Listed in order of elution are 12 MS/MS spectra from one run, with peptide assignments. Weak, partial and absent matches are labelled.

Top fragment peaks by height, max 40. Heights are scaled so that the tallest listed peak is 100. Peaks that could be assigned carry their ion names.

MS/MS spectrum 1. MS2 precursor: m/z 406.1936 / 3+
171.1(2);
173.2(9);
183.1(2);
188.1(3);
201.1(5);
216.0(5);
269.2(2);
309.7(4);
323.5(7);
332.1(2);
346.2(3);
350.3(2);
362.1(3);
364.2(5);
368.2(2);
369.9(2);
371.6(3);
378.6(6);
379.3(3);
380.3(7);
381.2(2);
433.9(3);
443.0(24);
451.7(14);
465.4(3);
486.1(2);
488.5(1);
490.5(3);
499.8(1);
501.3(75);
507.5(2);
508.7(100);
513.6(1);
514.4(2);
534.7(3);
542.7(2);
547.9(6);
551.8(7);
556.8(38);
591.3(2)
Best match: not identified

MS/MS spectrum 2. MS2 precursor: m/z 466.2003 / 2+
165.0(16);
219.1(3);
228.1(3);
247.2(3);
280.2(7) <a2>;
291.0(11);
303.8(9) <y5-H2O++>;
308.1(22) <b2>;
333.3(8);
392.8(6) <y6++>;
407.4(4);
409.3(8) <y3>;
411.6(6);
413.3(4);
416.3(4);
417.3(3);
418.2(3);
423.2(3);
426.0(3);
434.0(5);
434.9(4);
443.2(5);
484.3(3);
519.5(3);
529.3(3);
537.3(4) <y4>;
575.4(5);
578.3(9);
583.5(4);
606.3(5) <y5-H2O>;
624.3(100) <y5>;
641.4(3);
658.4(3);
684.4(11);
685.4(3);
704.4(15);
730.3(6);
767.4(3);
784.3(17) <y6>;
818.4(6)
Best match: FC[Carbamidomethyl]SQFS[Formyl]K (highly likely)
Elemental formula: C41H58N10O13S
Mass error: -4.8 ppm

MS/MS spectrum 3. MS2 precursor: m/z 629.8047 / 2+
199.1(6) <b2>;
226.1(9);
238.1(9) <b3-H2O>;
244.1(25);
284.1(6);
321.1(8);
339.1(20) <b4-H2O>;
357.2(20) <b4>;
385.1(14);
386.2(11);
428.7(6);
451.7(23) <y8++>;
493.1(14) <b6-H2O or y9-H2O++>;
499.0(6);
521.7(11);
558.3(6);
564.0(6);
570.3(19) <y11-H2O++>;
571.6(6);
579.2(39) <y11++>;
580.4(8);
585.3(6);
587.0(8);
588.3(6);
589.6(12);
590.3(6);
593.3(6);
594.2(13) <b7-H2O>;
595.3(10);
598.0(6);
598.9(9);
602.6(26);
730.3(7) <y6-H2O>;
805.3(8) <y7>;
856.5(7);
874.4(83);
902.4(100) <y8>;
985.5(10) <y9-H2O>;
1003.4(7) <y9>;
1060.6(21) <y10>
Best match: TPGTPGTPS[Formyl]YPR (less likely)

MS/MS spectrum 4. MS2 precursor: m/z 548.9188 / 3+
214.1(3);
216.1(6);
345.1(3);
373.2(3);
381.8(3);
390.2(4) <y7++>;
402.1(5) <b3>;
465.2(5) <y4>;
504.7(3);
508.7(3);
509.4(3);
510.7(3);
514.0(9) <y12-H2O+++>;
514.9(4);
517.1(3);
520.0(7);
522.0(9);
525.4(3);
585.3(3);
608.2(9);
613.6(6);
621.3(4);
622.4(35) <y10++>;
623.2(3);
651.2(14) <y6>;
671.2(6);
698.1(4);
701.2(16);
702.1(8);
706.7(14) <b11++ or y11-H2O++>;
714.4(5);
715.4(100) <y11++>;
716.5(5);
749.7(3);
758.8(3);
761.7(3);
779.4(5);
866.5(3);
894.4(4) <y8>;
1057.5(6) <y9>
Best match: SKWWYDKGEC[Propionamide]GSK (more likely than not)

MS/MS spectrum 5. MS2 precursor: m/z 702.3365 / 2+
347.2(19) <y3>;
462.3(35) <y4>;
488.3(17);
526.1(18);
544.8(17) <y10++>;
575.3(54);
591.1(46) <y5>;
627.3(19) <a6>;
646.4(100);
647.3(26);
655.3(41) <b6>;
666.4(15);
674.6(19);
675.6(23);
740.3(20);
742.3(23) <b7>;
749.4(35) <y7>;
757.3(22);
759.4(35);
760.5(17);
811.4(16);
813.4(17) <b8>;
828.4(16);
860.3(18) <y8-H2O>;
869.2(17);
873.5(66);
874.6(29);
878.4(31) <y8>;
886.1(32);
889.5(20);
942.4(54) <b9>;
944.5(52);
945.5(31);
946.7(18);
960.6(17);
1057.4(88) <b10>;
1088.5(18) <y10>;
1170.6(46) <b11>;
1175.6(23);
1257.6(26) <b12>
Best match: M[Oxidation]VS[Dehydrated]PIESAEDLSK (more likely than not)

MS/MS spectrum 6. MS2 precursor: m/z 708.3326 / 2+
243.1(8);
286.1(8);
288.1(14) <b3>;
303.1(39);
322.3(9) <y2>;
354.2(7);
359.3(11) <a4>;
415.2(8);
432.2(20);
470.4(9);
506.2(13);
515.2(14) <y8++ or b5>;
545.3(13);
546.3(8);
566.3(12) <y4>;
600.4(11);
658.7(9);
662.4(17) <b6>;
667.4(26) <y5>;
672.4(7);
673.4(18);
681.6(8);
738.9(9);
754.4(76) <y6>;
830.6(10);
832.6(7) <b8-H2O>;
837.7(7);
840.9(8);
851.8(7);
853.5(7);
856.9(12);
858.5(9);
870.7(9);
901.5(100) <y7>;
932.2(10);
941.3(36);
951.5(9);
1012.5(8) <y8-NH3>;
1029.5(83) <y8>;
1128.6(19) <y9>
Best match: VGMVQFSTS[Formyl]EFR (highly likely)
Elemental formula: C62H94N16O20S
Mass error: -3.1 ppm

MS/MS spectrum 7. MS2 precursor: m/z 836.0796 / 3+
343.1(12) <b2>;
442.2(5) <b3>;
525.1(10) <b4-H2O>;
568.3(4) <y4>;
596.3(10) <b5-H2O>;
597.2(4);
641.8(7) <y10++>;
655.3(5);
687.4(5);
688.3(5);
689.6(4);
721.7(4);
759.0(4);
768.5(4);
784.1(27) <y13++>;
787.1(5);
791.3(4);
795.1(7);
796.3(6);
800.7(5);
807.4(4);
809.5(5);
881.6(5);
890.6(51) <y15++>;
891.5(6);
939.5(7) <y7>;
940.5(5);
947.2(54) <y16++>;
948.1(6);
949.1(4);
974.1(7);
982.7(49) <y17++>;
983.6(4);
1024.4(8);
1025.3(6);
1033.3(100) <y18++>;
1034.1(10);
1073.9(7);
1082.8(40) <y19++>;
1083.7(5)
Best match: [Formyl]-WQVTAINVGNINNDKKDETYR (highly likely)
Elemental formula: C108H168N32O37
Mass error: -3.1 ppm

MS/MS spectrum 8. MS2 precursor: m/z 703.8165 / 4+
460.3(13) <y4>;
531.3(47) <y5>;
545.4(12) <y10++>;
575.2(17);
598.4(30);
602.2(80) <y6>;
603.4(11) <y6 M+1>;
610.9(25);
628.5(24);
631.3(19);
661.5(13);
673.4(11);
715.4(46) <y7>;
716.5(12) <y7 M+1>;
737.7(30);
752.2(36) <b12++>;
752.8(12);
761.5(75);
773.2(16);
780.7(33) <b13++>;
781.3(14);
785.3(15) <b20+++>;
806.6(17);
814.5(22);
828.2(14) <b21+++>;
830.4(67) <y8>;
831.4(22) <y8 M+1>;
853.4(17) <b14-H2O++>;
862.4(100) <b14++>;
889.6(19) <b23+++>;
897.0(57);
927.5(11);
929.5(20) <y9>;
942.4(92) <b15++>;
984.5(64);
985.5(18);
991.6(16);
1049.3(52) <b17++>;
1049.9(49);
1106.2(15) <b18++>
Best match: N[Deamidated]HEMLEGNERYEGYC[Carbamidomethyl]VDLAAEIAK (about even); alternatively NHEMLEGN[Deamidated]ERYEGYC[Carbamidomethyl]VDLAAEIAK (less likely)
The peaks do not settle the modification site.

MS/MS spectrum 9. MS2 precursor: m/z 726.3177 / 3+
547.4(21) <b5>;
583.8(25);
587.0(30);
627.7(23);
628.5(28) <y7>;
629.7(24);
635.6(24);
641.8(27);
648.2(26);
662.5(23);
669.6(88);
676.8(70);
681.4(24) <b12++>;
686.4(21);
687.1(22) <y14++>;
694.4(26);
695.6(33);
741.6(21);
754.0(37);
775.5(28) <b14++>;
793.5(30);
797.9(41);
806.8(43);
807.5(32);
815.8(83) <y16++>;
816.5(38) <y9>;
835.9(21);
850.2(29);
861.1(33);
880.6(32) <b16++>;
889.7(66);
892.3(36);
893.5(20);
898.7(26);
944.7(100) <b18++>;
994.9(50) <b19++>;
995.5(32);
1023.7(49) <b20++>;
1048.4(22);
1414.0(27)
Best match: SMQSIPC[Carbamidomethyl]MSHSS[Formyl]GMPLGATGL (less likely); alternatively SMQSIPC[Carbamidomethyl]MSHS[Formyl]SGMPLGATGL (less likely); alternatively SMQSIPC[Carbamidomethyl]MS[Formyl]HSSGMPLGATGL (less likely)
The peaks do not settle the modification site.

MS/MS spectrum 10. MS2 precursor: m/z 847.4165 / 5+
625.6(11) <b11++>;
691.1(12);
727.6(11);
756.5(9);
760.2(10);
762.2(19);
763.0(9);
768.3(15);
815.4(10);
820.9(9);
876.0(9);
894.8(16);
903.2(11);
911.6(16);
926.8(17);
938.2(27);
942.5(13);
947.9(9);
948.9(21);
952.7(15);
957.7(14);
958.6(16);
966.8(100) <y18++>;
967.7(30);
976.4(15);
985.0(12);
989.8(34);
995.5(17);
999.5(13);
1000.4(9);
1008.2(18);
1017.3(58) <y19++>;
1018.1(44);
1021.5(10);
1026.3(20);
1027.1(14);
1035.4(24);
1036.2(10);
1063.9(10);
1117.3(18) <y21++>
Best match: MFILDKVEGDTC[Carbamidomethyl]SLNEFSITGSTYAPIGEVQKDDKPVK selected as M+1 (about even); alternatively MFILDKVEGDTC[Carbamidomethyl]SLNEFSITGSTYAPIGEVQ[Deamidated]KDDKPVK (less likely); alternatively MFILDKVEGDTC[Carbamidomethyl]SLN[Deamidated]EFSITGSTYAPIGEVQKDDKPVK (less likely)

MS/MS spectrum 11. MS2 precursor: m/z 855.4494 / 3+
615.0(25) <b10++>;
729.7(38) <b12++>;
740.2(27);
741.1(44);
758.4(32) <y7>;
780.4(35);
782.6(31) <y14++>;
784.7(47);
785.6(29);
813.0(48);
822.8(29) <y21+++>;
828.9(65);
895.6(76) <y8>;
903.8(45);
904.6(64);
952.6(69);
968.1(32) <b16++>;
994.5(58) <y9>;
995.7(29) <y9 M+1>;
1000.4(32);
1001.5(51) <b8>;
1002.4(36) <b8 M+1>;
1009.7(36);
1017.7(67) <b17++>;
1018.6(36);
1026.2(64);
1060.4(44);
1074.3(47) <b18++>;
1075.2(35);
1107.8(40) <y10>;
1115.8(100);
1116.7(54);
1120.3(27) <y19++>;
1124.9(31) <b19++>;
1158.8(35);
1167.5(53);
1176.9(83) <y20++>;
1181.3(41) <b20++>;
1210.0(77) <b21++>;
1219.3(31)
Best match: VILDC[Carbamidomethyl]ERDKVNDIVDQVITIGK with a sodium ion in place of a proton (+21.982 Da); the site is not settled (highly likely)

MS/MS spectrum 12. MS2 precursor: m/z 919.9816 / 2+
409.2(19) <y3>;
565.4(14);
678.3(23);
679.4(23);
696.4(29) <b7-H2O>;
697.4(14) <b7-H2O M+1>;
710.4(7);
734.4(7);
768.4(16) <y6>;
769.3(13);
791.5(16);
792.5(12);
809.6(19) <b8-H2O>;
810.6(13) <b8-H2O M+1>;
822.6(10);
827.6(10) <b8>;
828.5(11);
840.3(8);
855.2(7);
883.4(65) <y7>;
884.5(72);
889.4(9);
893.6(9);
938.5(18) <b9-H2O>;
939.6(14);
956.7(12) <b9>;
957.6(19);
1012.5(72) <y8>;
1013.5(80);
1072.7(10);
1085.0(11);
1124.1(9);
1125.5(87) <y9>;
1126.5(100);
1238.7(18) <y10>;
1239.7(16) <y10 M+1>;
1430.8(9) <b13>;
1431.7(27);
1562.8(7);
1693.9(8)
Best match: TVVVTTILES[Formyl]PYVMMK (about even)

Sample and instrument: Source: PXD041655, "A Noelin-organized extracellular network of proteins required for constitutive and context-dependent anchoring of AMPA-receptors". Species in the dataset: Mus musculus and Rattus norvegicus. Conditions of this sample: method: Orbitrap Elite, nanoLC-MS/MS, CID top-10, positive; genotype: wild type; treatment: affinity purification with anti-GluA1-4 antibody mix. The protease used was trypsin. Method used for fragmentation: CID. Fragment tolerance: 0.5 m/z.